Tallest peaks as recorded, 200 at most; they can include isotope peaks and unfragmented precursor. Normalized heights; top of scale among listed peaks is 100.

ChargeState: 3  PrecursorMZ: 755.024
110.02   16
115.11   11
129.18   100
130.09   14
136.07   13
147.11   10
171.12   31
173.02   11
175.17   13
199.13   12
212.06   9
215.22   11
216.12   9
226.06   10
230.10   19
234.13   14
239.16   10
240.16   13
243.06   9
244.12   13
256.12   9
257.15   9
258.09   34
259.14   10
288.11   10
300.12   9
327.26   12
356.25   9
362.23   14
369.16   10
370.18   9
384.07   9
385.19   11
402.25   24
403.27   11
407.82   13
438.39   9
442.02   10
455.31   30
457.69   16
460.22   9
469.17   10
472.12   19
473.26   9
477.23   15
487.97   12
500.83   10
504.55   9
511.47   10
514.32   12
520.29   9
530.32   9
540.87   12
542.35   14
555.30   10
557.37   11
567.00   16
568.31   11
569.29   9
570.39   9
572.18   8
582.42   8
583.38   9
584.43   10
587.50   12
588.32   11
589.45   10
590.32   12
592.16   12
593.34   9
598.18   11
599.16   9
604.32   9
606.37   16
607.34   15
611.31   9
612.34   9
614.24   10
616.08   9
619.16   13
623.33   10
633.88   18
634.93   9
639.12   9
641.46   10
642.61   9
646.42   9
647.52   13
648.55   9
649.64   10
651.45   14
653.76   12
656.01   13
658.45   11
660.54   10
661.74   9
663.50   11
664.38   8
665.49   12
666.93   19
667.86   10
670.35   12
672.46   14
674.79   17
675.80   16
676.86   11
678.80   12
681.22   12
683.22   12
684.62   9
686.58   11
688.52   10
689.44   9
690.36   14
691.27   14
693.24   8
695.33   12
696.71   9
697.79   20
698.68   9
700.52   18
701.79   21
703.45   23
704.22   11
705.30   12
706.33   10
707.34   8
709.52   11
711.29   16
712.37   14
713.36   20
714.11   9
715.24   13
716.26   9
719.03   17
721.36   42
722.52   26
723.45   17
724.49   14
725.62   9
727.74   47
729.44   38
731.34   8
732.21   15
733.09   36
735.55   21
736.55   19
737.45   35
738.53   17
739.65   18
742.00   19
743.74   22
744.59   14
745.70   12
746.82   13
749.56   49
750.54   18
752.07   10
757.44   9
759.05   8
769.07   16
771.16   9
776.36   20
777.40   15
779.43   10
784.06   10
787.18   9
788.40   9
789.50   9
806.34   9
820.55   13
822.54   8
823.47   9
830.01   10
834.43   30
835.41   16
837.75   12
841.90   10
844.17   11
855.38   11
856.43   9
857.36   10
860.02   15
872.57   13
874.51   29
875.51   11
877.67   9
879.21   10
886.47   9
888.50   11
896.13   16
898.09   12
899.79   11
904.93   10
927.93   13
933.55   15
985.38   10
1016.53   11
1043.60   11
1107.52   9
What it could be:
#1 VVKQPC(cam)PSDGDM(ox)VIDEDKSK (prob. 99%)
Modifications: carbamidomethylation on C6 and oxidation on M12
Elemental formula: C93H155N25O36S2
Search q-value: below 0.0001
Protein: PC4 and SFRS1-interacting protein (Psip1, Q99JF8)
Position in protein: 198-217
Residues the ladder does not order: P5-P7, S8-M12
Peak identities: y1-H2O at 129.18 | y13^2 at 727.74 | y6 at 721.36 | a2 at 171.12 | b4 at 455.31 | y7 at 834.43 | y5 at 606.37 | y7+i at 835.41 | y8 at 933.55 | y4 at 477.23 | y3 at 362.23 | y2 at 234.13 | b3 at 327.26 | b2 at 199.13 | y1 at 147.11

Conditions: Derived from Mus musculus. Enzymatic digestion was performed using trypsin. Fragment masses are of low resolution, good to about 0.5 m/z.